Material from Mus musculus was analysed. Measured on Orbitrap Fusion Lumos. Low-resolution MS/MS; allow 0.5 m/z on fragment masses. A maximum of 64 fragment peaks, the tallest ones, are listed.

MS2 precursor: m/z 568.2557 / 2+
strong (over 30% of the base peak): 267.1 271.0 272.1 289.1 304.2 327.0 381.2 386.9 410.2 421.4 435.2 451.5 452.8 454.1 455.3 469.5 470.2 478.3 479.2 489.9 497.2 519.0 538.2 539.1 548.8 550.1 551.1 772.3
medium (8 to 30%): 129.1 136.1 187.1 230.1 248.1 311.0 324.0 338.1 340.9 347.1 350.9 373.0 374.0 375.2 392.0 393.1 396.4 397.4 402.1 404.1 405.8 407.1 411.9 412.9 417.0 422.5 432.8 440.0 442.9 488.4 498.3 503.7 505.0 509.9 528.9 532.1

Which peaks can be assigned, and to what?
272.1  y2
538.2  y4
338.1  y5(2+)
772.3  y6
386.9  y6(2+)

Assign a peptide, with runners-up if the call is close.
- VPS[Phospho]PHHEPR | 0.99

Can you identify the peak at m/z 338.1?
You are looking at y5(2+) at m/z 338.1, which corresponds to the last 5 residues (HHEPR), charge 2+.

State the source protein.
Inactive rhomboid protein 1 (Rhbdf1, Q6PIX5), residues 59 to 67.

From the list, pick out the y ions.
y2, y4, y5 and y6.